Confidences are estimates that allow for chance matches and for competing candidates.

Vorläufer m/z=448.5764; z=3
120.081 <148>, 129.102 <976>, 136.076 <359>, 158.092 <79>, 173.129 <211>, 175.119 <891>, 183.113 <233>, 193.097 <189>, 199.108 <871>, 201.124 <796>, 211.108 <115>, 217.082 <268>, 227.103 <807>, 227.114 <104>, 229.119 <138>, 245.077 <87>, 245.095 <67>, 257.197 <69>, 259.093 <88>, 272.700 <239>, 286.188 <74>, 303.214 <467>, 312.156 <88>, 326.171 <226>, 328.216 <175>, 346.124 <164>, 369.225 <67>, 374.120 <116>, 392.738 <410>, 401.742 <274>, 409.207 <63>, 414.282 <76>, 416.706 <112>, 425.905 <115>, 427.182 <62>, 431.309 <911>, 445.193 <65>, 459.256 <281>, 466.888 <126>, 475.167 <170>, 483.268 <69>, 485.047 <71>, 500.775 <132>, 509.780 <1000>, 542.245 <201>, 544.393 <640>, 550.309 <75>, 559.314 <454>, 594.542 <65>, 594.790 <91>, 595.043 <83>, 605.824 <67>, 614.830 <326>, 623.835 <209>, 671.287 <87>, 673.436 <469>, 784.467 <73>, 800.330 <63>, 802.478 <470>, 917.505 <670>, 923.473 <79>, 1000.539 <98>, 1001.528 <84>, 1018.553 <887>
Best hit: PEVTDEEIKKR
Conf.: 99%
Modifications: none | Chemical formula: C57H98N16O21 | Calculated monoisotopic mass: 1342.7092 Da | Species: Homo sapiens | Residues the ladder does not order: none
Ions assigned: 158.092 [y1-NH3]; 173.129 [int VT-CO]; 175.119 [y1]; 183.113 [int VT-H2O]; 199.108 [a2]; 201.124 [int VT]; 211.108 [int EV-H2O]; 217.082 [int TD]; 227.103 [b2]; 229.119 [int EV]; 245.077 [int DE]; 257.197 [int KK]; 259.093 [int EE]; 272.700 [y4²⁺]; 286.188 [y2-NH3]; 303.214 [y2]; 326.171 [b3]; 328.216 [y5-H2O²⁺]; 346.124 [int TDE]; 374.120 [int DEE]; 392.738 [y6-H2O²⁺]; 401.742 [y6²⁺]; 409.207 [b4-H2O]; 414.282 [y3-NH3]; 431.309 [y3]; 445.193 [int EVTD]; 459.256 [y7²⁺]; 475.167 [int TDEE]; 500.775 [y8-H2O²⁺]; 509.780 [y8²⁺]; 542.245 [b5]; 544.393 [y4]; 550.309 [y9-H2O²⁺]; 559.314 [y9²⁺]; 614.830 [y10-H2O²⁺]; 623.835 [y10²⁺]; 671.287 [b6]; 673.436 [y5]; 784.467 [y6-H2O]; 800.330 [b7]; 802.478 [y6]; 917.505 [y7]; 1000.539 [y8-H2O]; 1001.528 [y8-NH3]; 1018.553 [y8]

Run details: Organism(s): Homo sapiens. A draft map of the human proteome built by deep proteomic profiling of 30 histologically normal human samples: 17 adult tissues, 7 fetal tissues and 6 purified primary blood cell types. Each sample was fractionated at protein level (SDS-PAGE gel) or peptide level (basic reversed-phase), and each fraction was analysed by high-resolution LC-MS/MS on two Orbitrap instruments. The sample: clinical group: histologically normal; time: adult; material: natural killer cells; extract: basic reversed-phase peptide fractionation; method: basic reversed-phase fractionation, LTQ Orbitrap Elite; fraction: 11. Precursors were fragmented using HCD.